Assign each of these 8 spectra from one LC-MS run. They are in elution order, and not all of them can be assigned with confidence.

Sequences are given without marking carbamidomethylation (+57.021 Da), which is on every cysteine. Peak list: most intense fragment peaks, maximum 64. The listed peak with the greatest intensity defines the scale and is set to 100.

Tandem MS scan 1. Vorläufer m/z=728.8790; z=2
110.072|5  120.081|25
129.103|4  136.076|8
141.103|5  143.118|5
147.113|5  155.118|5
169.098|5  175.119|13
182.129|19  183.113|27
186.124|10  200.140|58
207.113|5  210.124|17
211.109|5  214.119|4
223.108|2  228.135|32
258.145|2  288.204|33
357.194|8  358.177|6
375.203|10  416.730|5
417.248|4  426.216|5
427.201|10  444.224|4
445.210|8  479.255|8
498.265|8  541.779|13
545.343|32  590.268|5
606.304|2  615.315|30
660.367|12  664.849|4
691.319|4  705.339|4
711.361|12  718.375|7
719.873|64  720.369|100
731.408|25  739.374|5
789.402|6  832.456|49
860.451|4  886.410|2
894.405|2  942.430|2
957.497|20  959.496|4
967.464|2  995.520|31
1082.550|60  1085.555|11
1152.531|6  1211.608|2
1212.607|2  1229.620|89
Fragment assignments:
imm(F)	120.081
imm(Y)	136.076
y_1+	175.119
a_2+	200.140
b_2-H2O+	210.124
b_2-NH3+	211.109
b_2+	228.135
internal-KE	258.145
y_2+	288.204
b_3-H2O+	357.194
b_3-NH3+	358.177
b_3+	375.203
y_7++	416.730
y_3+	417.248
b_4-H2O+	444.224
b_4-NH3+	445.210
y_8++	498.265
y_9++	541.779
y_4+	545.343
y_10-H2O++	606.304
y_10++	615.315
y_5+	660.367
y_11++	664.849
precursor-H2O++	719.873
precursor-NH3++	720.369
y_6+	731.408
y_7+	832.456
b_8-H2O+	894.405
y_8+	995.520
y_9+	1082.550
b_10-NH3+	1152.531
y_10-H2O+	1211.608
y_10-H2O+ 13C	1212.607
y_10+	1229.620
Top candidate: QVFSYTADKEIR [0.99]
Elemental formula: C65H101N17O21
Residues whose order the peaks leave open: none

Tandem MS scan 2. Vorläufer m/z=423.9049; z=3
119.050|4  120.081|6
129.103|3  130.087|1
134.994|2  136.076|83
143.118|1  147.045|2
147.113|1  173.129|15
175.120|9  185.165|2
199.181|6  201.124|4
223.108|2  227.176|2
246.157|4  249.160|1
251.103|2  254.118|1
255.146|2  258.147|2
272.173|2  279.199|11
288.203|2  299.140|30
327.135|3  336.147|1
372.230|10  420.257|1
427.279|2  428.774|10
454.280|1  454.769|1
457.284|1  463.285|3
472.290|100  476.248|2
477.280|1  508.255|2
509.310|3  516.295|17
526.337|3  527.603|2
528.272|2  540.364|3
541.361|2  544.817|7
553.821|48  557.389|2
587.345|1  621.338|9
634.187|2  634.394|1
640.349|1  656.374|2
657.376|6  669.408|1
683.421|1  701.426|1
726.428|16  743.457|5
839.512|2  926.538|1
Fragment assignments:
imm(Y)	136.076
internal-SL-CO	173.129
y_1+	175.120
internal-LL-CO	199.181
internal-SL	201.124
internal-YS-CO	223.108
internal-LL	227.176
internal-YS	251.103
internal-SLG	258.147
y_4++	279.199
a_2+	299.140
b_2+	327.135
y_6++	372.230
y_7-NH3++	420.257
y_3-NH3+	427.279
y_7++	428.774
y_8-H2O++	463.285
y_8++	472.290
y_4-NH3+	540.364
y_9-H2O++	544.817
y_9++	553.821
y_4+	557.389
y_5-NH3+	669.408
y_6-NH3+	726.428
y_6+	743.457
y_7-NH3+	839.512
y_8-NH3+	926.538
Top candidate: YYSLGELLRR [0.99]
Elemental formula: C58H92N16O16
Residues whose order the peaks leave open: G5-E6, L7-R9

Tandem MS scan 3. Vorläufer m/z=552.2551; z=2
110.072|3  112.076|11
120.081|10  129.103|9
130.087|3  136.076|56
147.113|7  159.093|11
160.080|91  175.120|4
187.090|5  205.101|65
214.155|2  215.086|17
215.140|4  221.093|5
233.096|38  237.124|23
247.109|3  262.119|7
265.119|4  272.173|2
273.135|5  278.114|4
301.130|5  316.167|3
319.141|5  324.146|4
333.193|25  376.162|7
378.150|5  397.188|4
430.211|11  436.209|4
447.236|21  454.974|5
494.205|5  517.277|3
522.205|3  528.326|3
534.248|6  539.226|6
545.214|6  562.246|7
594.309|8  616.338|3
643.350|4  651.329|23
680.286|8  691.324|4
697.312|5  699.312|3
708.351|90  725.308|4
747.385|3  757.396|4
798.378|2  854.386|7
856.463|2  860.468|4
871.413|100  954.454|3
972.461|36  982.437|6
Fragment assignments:
imm(F)	120.081
y_1-H2O+	129.103
y_1-NH3+	130.087
imm(Y)	136.076
y_1+	147.113
imm(W)	159.093
a_2+	205.101
b_2-H2O+	215.086
internal-YG	221.093
b_2+	233.096
internal-TY-CO	237.124
internal-TY-H2O	247.109
internal-FN	262.119
internal-TY	265.119
internal-NW-CO	273.135
internal-YGG	278.114
internal-NW	301.130
y_2-NH3+	316.167
internal-GFN	319.141
y_2+	333.193
internal-GGFN	376.162
b_3-H2O+	378.150
y_3-NH3+	430.211
y_7++	436.209
y_3+	447.236
y_4+	594.309
y_5+	651.329
y_6-NH3+	691.324
y_6+	708.351
y_7-NH3+	854.386
y_7+	871.413
y_8-H2O+	954.454
y_8+	972.461
Top candidate: MTYGGFNWK [0.99]
Elemental formula: C52H70N12O13S
Residues whose order the peaks leave open: none

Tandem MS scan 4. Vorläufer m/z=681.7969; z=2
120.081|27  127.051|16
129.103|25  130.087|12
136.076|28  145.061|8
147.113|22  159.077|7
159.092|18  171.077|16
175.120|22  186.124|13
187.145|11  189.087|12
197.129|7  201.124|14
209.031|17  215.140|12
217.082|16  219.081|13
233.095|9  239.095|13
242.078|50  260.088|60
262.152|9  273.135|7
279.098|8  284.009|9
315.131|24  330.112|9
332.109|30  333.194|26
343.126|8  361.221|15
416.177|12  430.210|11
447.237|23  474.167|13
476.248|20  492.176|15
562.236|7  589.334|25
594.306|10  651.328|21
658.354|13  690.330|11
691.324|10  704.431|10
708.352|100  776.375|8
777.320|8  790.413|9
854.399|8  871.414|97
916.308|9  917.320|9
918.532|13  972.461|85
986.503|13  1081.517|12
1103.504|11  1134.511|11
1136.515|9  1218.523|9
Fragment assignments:
imm(F)	120.081
b_2-H2O+	127.051
y_1-H2O+	129.103
y_1-NH3+	130.087
imm(Y)	136.076
b_2+	145.061
y_1+	147.113
imm(W)	159.092
internal-MT	233.095
b_3-H2O+	242.078
b_3+	260.088
y_2+	333.194
y_3-NH3+	430.210
y_3+	447.237
b_5-H2O+	474.167
b_5+	492.176
y_4+	594.306
y_5+	651.328
y_6-NH3+	691.324
y_6+	708.352
y_7+	871.414
y_8+	972.461
y_9+	1103.504
y_10+	1218.523
Top candidate: GSDMTYGGFNWK [0.99]
Elemental formula: C61H83N15O19S
Residues whose order the peaks leave open: G1-S2

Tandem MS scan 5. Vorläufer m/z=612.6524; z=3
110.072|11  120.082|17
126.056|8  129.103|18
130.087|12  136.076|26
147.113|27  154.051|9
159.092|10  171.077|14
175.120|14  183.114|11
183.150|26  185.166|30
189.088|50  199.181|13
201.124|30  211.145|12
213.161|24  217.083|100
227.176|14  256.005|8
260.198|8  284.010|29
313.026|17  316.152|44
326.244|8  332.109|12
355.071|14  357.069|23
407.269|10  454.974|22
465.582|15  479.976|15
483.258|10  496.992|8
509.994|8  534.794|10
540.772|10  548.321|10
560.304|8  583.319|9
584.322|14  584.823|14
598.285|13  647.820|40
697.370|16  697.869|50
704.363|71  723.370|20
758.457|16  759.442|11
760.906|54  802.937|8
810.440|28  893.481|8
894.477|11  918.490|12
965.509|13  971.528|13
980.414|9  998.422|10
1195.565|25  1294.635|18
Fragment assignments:
imm(F)	120.082
y_1-H2O+	129.103
y_1-NH3+	130.087
y_1+	147.113
internal-VI-CO	185.166
a_2+	189.088
internal-IL-CO	199.181
internal-VI	213.161
b_2+	217.083
internal-IL	227.176
y_2+	260.198
b_3+	316.152
internal-VIL	326.244
y_3+	407.269
y_8++	483.258
y_9++	540.772
y_10++	598.285
y_11++	647.820
y_12++	704.363
y_13++	760.906
y_14++	810.440
y_7+	894.477
y_8+	965.509
y_10+	1195.565
y_11+	1294.635
Top candidate: SEVILVDDASERDFLK [0.99]
Elemental formula: C80H130N20O29
Residues whose order the peaks leave open: S1-E2, S10-D13

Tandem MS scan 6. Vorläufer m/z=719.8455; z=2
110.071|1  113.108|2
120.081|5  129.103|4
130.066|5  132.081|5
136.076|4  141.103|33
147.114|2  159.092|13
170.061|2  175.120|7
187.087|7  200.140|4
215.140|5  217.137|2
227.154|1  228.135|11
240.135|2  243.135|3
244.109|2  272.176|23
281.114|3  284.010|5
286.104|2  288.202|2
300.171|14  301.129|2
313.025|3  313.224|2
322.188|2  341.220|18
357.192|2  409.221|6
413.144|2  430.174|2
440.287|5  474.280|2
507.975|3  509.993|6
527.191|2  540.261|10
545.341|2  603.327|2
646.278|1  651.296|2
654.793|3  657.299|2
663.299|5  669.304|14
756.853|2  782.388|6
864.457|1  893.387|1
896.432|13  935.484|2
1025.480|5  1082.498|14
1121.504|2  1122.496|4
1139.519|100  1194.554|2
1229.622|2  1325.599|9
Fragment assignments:
imm(F)	120.081
imm(W)	159.092
y_1+	175.120
internal-NL-CO	200.140
internal-LE-CO	215.140
internal-NL	228.135
internal-LE	243.135
internal-WG	244.109
a_2+	272.176
b_2+	300.171
internal-WGG	301.129
y_2+	322.188
b_3+	357.192
y_3+	409.221
internal-WGGE	430.174
y_4+	540.261
y_5-H2O+	651.296
y_11-NH3++	654.793
b_6+	657.299
y_11++	663.299
y_5+	669.304
y_6+	782.388
y_7+	896.432
y_8+	1025.480
y_9+	1082.498
y_10-H2O+	1121.504
y_10-NH3+	1122.496
y_10+	1139.519
y_11+	1325.599
Top candidate: IWGGENLEMSFR [0.50] / IWGGENIEMSFR [0.50]
I/L variants: identical fragment masses.

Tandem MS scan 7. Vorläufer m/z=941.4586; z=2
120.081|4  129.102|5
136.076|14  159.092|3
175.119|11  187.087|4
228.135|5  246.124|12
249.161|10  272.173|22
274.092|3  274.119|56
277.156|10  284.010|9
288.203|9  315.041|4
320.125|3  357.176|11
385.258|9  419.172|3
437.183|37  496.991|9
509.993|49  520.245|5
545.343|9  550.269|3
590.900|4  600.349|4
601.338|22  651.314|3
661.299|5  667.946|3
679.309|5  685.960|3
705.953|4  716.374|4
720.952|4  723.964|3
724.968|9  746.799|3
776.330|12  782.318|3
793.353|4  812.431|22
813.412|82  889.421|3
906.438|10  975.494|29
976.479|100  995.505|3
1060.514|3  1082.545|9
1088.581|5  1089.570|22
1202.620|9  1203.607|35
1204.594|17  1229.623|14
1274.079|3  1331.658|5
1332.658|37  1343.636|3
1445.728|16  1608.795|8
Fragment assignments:
imm(Y)	136.076
imm(W)	159.092
y_1+	175.119
internal-NI	228.135
a_2+	246.124
internal-YL-CO	249.161
y_2+	272.173
b_2+	274.119
internal-YL	277.156
internal-LEN	357.176
y_3+	385.258
b_3-H2O+	419.172
b_3+	437.183
internal-YLEN	520.245
b_4+	550.269
y_5+	601.338
a_5+	651.314
b_5-H2O+	661.299
b_5+	679.309
b_6-NH3+	776.330
b_6+	793.353
y_7+	813.412
b_7-NH3+	889.421
b_7+	906.438
y_8+	976.479
y_9+	1089.570
y_10+	1203.607
y_11+	1332.658
y_12+	1445.728
y_13+	1608.795
Top candidate: SWYLENIYPDSQ(deam)IPR [0.99]
Elemental formula: C87H124N20O27
Residues whose order the peaks leave open: S1-W2, P9-D10, S11-Q12

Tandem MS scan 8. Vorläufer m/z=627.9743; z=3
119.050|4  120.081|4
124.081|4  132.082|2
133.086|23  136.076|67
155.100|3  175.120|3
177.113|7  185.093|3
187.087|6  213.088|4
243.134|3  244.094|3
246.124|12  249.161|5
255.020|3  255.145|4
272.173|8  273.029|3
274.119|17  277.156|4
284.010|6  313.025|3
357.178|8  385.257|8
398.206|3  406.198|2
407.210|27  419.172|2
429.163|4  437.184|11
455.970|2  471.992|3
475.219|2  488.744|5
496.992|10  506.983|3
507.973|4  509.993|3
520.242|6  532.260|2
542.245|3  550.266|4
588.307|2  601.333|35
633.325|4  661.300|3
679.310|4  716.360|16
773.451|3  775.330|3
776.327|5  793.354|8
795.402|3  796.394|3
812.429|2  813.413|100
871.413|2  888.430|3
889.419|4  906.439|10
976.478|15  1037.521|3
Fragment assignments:
imm(Y)	136.076
y_1+	175.120
internal-PD-CO	185.093
internal-PD	213.088
internal-LE	243.134
internal-EN	244.094
a_2+	246.124
internal-YL-CO	249.161
y_2-NH3+	255.145
y_2+	272.173
b_2+	274.119
internal-YL	277.156
internal-LEN	357.178
y_3+	385.257
y_7-H2O++	398.206
internal-YLE	406.198
y_7++	407.210
b_3-H2O+	419.172
internal-PDSQ(deam)	429.163
b_3+	437.184
y_8++	488.744
internal-YLEN	520.242
b_4-H2O+	532.260
internal-PDSQ(deam)I	542.245
b_4+	550.266
y_5+	601.333
b_5-H2O+	661.300
b_5+	679.310
y_6+	716.360
b_6-NH3+	776.327
b_6+	793.354
y_7-H2O+	795.402
y_7-NH3+	796.394
y_7+	813.413
b_7-H2O+	888.430
b_7-NH3+	889.419
b_7+	906.439
y_8+	976.478
Top candidate: SWYLENIYPDSQ(deam)IPR [0.99]
Elemental formula: C87H124N20O27
Residues whose order the peaks leave open: S1-W2, S11-Q12

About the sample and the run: The sample was taken from Homo sapiens. Note that fragmentation was by HCD.